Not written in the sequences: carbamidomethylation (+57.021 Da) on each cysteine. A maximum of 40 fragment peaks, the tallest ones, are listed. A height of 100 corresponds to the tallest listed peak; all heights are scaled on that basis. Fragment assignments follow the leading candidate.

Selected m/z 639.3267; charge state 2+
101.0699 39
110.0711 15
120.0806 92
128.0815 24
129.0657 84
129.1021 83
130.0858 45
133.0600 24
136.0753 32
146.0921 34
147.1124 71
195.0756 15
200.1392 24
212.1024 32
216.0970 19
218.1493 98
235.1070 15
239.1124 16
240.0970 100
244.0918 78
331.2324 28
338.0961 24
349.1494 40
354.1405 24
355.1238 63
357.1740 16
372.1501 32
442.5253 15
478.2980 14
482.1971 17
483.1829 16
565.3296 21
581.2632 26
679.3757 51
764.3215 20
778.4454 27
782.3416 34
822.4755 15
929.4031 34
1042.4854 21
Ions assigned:
* 101.0699 = a1
* 120.0806 = imm F
* 129.1021 = y1-H2O
* 130.0858 = y1-NH3
* 147.1124 = y1
* 200.1392 = y2-H2O
* 216.0970 = internal QD-CO
* 218.1493 = y2
* 235.1070 = internal SF
* 239.1124 = b2-H2O
* 240.0970 = b2-NH3
* 244.0918 = internal QD
* 331.2324 = y3
* 349.1494 = internal NSF
* 354.1405 = b3-H2O
* 355.1238 = b3-NH3
* 372.1501 = b3
* 478.2980 = y4
* 482.1971 = b4-H2O
* 483.1829 = b4-NH3
* 565.3296 = y5
* 581.2632 = b5-H2O
* 679.3757 = y6
* 778.4454 = y7
* 782.3416 = b7-H2O
* 929.4031 = b8-H2O
* 1042.4854 = b9-H2O
Ranked matches:
  QQDQVNSFIAK [99%]
Modifications: none; Elemental formula: C55H88N16O19; Calculated monoisotopic mass: 1276.6412 Da; Intensity explained: 76%; Stretches of unproven order: Q1-D3

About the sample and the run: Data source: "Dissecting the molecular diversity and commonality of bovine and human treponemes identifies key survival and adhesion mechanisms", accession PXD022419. Digestion: trypsin. For these measurements the instrument was Q Exactive.